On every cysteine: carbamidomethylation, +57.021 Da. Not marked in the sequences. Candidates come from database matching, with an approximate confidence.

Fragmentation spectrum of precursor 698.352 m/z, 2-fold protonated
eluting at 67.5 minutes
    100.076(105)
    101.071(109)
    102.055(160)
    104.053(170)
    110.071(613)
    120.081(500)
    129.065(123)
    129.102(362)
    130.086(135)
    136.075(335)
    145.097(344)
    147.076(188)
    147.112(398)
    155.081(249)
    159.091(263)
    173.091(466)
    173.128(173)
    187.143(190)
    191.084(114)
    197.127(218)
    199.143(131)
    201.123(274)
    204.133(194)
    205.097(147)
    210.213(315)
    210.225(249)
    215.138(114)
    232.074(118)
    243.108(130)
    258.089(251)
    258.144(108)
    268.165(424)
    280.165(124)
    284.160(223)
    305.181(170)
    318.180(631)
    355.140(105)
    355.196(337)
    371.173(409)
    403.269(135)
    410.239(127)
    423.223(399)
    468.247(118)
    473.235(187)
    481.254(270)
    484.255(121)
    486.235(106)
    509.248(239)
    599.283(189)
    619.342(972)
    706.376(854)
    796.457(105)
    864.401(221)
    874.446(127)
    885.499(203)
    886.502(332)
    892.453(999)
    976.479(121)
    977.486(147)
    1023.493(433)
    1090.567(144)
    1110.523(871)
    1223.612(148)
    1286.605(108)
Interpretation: ATLSMWSPVFEK
Estimated probability: 99%
Not ruled out: none
Modified residues: none
Backbone bonds with an ion: 8 of 11
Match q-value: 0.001
Fragment matches: 147.112: y1, 423.223: y3, 619.342: y5, 706.376: y6, 892.453: y7, 1023.493: y8, 1110.523: y9, 1223.612: y10, 173.091: b2, 129.102: y1-H2O, 130.086: y1-NH3, 258.144: y2-H2O, 874.446: y7-H2O, 155.081: b2-H2O, 268.165: b3-H2O, 355.196: b4-H2O, 486.235: b5-H2O, 145.097: a2, 173.128: int(LS-CO), 187.143: int(TL-CO), 197.127: int(PV), 201.123: int(LS), 215.138: int(TL), 284.160: int(SPV), 371.173: int(WSP), 473.235: int(PVFE), 102.055: immonium E, 104.053: immonium M, 120.081: immonium F, 159.091: immonium W

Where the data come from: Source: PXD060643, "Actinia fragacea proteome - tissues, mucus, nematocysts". Organism(s): Actinia fragacea. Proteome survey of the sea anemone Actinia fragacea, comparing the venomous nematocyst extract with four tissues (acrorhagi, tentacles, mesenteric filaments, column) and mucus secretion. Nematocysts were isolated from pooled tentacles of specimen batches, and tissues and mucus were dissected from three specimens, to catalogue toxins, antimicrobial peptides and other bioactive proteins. Sample details: material: nematocysts; extract: SDT buffer protein extract, trypsin digest. Digested with trypsin. Acquired on Q Exactive HF.